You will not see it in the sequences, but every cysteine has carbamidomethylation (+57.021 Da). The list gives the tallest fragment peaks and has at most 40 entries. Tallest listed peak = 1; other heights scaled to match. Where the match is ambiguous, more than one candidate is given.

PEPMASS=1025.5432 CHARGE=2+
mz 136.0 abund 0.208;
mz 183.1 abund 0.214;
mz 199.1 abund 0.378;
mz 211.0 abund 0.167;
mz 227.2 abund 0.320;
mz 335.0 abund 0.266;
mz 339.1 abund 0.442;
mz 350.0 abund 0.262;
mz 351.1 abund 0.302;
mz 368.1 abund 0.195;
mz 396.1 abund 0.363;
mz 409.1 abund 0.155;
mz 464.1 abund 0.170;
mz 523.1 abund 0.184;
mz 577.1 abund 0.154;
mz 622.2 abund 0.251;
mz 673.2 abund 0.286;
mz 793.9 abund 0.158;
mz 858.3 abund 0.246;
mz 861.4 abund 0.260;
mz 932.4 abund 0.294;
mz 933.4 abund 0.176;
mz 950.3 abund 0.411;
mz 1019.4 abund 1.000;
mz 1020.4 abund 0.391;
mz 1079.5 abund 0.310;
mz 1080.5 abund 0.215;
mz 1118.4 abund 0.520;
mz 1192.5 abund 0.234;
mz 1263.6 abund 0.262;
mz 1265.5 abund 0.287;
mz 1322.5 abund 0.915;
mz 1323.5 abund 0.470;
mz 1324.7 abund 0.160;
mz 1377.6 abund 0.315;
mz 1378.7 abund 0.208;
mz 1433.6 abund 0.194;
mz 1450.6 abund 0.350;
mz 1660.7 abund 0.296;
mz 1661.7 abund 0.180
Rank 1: IIYPLQGFVSAGNLLECR [confident]
Monoisotopic mass: 2049.0717 Da; Error: +0.1 ppm; Share of listed intensity explained: 57%; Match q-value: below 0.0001; Protein match: Uncharacterized protein (Tery_3483, Q10YV1); Taxon: Trichodesmium erythraeum; Neutral mass: 2049.072 Da
Peaks accounted for: 136.0 (immonium Y), 199.1 (a2), 227.2 (b2), 335.0 (y2), 464.1 (y3), 577.1 (y4), 673.2 (y5-17), 861.4 (y7), 932.4 (y8 or b8), 1019.4 (y9), 1020.4 (y9 iso1), 1118.4 (y10), 1265.5 (y11), 1322.5 (y12), 1323.5 (y12 iso1), 1433.6 (y13-17), 1450.6 (y13), 1660.7 (y15), 1661.7 (y15 iso1)

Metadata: Origin (species): Trichodesmium erythraeum IMS101. Recorded for this sample: strain: IMS101. Proteins were digested with trypsin. Tandem mass spectra were obtained on Orbitrap Fusion. Low-resolution MS/MS; allow 0.5 m/z on fragment masses.